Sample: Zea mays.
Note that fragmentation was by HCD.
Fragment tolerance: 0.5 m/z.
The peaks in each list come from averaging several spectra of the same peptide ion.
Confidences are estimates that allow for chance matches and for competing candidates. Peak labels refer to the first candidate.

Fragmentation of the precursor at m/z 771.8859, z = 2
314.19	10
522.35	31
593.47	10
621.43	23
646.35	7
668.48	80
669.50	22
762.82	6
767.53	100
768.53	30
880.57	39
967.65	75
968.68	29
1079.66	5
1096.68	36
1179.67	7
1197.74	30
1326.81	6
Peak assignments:
* 668.48 = y6
* 767.53 = y7 +V
* 880.57 = y8 +I
* 967.65 = y9 +S
* 1096.68 = y10 +E
* 1197.74 = y11 +T
* 1326.81 = y12 +E
* 593.47 = y5-H2O
* 1079.66 = y10-NH3
* 1179.67 = y11-H2O
* 646.35 = b6-NH3
* 762.82 = precursor-H2O++
* 669.50 = y6 iso1
* 768.53 = y7 iso1
* 968.68 = y9 iso1
Call: DTETESIVGDLHVK
ID confidence: 0.99
Modified residues: none
Molecular formula: C65H107N17O26
Theoretical neutral mass: 1541.7573 Da
Explained intensity: 88%
Residues whose order the peaks leave open: D1-T2, G9-K14